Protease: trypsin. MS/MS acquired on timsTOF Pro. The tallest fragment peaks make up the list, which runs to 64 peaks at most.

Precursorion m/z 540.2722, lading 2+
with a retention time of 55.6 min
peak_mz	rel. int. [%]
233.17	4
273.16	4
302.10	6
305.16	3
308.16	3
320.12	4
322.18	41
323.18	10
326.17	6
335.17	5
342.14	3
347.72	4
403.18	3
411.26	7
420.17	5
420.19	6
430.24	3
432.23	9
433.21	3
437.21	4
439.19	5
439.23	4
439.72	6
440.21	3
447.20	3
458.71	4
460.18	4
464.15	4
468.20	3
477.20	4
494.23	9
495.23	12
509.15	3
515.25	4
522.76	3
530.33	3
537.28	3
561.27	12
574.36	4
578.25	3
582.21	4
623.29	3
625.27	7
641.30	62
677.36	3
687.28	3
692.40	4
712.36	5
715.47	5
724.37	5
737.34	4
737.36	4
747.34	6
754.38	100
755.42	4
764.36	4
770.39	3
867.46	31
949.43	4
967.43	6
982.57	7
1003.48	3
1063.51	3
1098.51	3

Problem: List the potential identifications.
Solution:
  DPILFGDFR [99%]

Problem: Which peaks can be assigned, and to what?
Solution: y6 754.38, y5 641.30, y2 322.18, y7 867.46, y4 494.23, y3-NH3 420.19, b3 326.17, y3 437.21, y4-NH3 477.20, FGD internal 320.12, y6-NH3 737.36, y5-H2O 623.29, b3-H2O 308.16, y2-NH3 305.16

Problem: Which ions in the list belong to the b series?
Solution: b3.